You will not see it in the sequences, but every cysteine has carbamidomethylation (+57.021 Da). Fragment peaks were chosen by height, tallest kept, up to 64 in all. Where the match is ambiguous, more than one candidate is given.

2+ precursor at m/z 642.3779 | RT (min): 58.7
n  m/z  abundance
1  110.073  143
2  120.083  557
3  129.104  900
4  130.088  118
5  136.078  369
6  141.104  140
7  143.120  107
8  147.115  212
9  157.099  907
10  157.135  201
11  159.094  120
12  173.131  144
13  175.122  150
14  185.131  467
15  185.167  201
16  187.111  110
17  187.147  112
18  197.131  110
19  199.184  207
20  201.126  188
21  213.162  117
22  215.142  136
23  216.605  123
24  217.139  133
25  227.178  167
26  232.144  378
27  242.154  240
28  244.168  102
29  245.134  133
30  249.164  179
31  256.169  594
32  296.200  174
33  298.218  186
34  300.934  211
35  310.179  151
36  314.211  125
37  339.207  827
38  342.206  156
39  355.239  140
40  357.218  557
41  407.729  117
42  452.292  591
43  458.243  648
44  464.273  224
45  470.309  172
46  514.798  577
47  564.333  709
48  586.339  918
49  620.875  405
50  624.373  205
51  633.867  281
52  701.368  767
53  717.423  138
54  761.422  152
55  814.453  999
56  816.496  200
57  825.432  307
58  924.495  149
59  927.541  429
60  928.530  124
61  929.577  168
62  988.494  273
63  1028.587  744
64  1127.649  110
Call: [+43.0058]-IVTLLDKPEGR
Reliability: toss-up, 45%
Competing matches: [+43.0058]-LVTLLDKPEGR, toss-up, 45%
Observed mass: 1282.741 Da
Marked peaks for the leading candidate:
y1 +R: 175.12
y2 +G: 232.14
y4 +PE: 458.24
y5 +K: 586.34
y6 +D: 701.37
y7 +L: 814.45
y7^2: 407.73
y8 +L: 927.54
y8^2: 464.27
y9 +T: 1028.59
y9^2: 514.80
y10 +V: 1127.65
y10^2: 564.33
b1 +[+43.0058]-I: 157.10
b2 +V: 256.17
b3 +T: 357.22
b4 +L: 470.31
b3-H2O: 339.21
b4-H2O: 452.29
a1: 129.10
parent-NH3^2: 633.87
internal VT-CO: 173.13
internal TL-CO: 187.15
internal TL-H2O: 197.13
internal LL-CO: 199.18
internal VT: 201.13
internal TL: 215.14
internal LL: 227.18
internal VTL-H2O: 296.20
internal VTL: 314.21
internal LLD: 342.21

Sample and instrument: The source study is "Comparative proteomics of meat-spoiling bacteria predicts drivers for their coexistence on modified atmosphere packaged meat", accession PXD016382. Recorded for this sample: material: bacterial cells; medium: meat simulation medium; time: exponential growth phase. Proteins were cut into peptides with trypsin. Instrument used: Q Exactive HF-X. Fragmentation used: HCD.